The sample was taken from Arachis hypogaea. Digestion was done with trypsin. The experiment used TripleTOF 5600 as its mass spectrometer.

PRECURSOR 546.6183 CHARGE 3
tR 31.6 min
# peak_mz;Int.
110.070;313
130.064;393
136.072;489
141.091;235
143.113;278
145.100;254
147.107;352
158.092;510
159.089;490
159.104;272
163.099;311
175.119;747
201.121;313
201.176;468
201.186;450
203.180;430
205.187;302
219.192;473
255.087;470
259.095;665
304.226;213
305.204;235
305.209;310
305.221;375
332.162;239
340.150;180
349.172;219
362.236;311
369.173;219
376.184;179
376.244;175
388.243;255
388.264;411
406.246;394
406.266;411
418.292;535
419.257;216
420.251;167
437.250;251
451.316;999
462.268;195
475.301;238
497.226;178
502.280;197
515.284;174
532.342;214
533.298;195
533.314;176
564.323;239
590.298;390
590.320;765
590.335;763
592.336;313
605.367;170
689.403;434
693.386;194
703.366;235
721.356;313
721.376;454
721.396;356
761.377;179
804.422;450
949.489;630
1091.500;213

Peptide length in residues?
Peptide length = 12 residues.

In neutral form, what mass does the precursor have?
1636.833 Da, found by subtracting 1.00728 from the m/z and multiplying the difference by 3.

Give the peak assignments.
[(158.092, "y(1)-NH3"), (159.089, "imm W"), (175.119, "y(1)"), (332.162, "y(3)-NH3"), (406.266, "b(1)"), (462.268, "y(4)"), (515.284, "y(5)-H2O"), (533.298, "y(5)"), (590.320, "y(6)"), (592.336, "b(2)"), (689.403, "y(7)"), (693.386, "a(3)"), (703.366, "b(3)-H2O"), (721.376, "b(3)"), (804.422, "y(8)"), (949.489, "b(5)")]

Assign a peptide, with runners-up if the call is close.
1. (+304.21)-TWELDVGALSSR (confidence 99%)

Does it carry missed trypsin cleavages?
Zero missed sites.

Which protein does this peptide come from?
DUF7705 domain-containing protein (Ahy_A09g045151, A0A445BLP2), residues 429 to 440.

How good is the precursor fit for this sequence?
Referenced to the computed m/z of 546.6315, the error is -24.2 ppm.

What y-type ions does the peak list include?
y1, y4, y5, y6, y7 and y8.